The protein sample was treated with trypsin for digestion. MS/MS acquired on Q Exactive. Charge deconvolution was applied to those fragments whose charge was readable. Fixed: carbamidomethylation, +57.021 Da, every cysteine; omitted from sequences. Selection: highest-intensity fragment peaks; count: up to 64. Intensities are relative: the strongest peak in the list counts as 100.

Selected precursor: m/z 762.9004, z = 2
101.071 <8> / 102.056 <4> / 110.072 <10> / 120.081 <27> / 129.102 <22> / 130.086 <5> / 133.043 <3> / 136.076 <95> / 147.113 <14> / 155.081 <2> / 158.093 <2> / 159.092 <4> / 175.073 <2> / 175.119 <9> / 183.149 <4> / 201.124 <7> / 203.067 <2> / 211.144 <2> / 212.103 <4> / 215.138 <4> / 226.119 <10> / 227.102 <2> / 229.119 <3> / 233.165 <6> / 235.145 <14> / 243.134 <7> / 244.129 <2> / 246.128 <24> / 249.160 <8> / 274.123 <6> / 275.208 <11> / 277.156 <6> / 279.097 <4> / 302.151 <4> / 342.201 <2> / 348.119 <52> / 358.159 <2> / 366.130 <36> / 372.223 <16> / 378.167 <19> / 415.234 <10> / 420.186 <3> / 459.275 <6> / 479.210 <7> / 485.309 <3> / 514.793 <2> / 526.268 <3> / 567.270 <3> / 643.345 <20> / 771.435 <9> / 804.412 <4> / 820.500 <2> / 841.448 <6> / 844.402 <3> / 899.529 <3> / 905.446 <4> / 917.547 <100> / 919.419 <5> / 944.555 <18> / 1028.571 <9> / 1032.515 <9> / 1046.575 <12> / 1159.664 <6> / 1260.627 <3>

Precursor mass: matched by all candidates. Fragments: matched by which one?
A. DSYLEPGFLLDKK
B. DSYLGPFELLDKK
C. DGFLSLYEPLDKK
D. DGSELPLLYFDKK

The peptide is DSYLEPGFLLDKK (A). Totals of matched b and y ions: 10 for A, 7 for B, 2 for C and 2 for D.

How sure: almost certain, 99%
Identified fragments:
y8 917.55
imm. Y 136.08
b3-H2O 348.12
b3 366.13
imm. F 120.08
y1-H2O 129.10
int. PGFLLD 643.35
y3-H2O 372.22
y1 147.11
y9 1046.58
y2 275.21
int. PGFL 415.23
y9-H2O 1028.57
int. YL-CO 249.16
b4 479.21
int. LE 243.13
int. LD-CO 201.12
int. YL 277.16
y8^2+ 459.28
y10 1159.66
y1-NH3 130.09
imm. E 102.06
int. PGF 302.15
int. LE-CO 215.14
y4-H2O 485.31
y8-H2O 899.53
int. LD 229.12
int. LLD 342.20
int. EP 227.10
int. PG 155.08
int. DK 244.13
a2 175.07
y7 820.50
b2 203.07
y9-H2O^2+ 514.79